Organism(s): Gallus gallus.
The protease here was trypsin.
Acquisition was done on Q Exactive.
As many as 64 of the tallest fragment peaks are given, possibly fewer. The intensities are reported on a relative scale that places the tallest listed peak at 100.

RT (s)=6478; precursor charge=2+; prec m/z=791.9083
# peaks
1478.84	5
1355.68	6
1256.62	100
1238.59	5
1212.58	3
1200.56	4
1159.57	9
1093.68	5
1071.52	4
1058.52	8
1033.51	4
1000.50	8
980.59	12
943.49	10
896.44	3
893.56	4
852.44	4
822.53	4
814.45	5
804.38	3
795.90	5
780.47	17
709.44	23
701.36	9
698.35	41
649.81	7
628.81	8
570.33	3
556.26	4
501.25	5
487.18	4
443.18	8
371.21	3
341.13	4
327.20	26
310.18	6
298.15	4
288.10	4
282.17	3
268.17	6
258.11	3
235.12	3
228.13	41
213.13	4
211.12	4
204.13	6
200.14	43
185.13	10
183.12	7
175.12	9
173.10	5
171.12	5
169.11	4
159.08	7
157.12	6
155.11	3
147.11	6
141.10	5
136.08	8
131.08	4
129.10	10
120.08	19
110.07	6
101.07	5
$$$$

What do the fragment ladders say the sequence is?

The precursor's neutral mass is 1581.802 Da, given m/z 791.9083 and charge 2+.

y series (read from the C-terminus; start 19.018, water plus a proton):
y1 175.12: +156.10 = R
y3 501.25: +326.13 = a gap consistent with Y + Y
y5 701.36: +200.11 = maybe L/I + S, or T + V; order not shown
y6 814.45: +113.09 = L/I
y7 943.49: +129.04 = E
y8 1058.52: +115.03 = D
y9 1159.57: +101.05 = T
y10 1256.62: +97.05 = P
y11 1355.68: +99.06 = V
The gap from the last y ion to the whole peptide (MH+) is 227.13, which corresponds to maybe A + R, or L/I + N, or Q + V; order not shown

Take a proton (1.007) as the start and read the b series from the N-terminus:
b2 228.13: +227.12 = maybe A + R, or L/I + N, or Q + V; order not shown
b3 327.20: +99.07 = V

These singly charged ions give only part of the sequence: [gap 227.12]VPTDEL[gap 200.11][gap 326.13]R. L = Leu or Ile.

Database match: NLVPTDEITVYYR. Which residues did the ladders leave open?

227.12 = NL (calculated 227.127)
200.11 = TV (calculated 200.116)
326.13 = YY (calculated 326.127)
Calculated mass 1581.804 Da; observed 1581.802 Da.

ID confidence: very strong, 99%
Annotation: 1256.62 = y10 | 200.14 = a2 | 228.13 = b2 | 327.20 = b3 | 943.49 = y7 | 1159.57 = y9 | 175.12 = y1 | 701.36 = y5 | 628.81 = y10^2 | 1058.52 = y8 | 443.18 = PTDE internal | 136.08 = imm Y | 310.18 = b3-NH3 | 1355.68 = y11 | 814.45 = y6 | 501.25 = y3 | 556.26 = PTDEI internal